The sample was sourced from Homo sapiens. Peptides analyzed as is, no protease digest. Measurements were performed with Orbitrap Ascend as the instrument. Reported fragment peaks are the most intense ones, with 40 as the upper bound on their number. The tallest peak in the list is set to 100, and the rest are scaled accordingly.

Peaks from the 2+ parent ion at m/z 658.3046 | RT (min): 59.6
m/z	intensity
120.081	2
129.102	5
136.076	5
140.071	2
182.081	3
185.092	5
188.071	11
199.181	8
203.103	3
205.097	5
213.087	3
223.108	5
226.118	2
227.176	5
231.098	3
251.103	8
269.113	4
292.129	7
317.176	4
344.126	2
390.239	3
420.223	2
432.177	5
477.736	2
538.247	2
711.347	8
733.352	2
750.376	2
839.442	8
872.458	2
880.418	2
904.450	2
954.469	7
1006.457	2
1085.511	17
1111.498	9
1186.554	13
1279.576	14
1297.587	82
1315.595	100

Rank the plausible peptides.
ETMDKKFGSSW [99%]

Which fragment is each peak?
205.10: y1; 292.13: y2; 711.35: y6; 839.44: y7; 420.22: y7^2; 954.47: y8; 477.74: y8^2; 1085.51: y9; 1186.55: y10; 231.10: b2; 733.35: b6; 880.42: b7; 1111.50: b10; 213.09: b2-18; 344.13: b3-18; 1006.46: b9-18; 203.10: a2; 1315.60: prec; 120.08: imm F

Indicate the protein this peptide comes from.
Dynein axonemal light chain 4 (DNAL4, O96015), residues 59 to 69.

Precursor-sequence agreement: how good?
The error is +2.4 ppm relative to the theoretical m/z of 658.3030.

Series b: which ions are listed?
b2, b6, b7 and b10.

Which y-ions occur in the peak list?
y1, y2, y6, y7, y8, y9 and y10.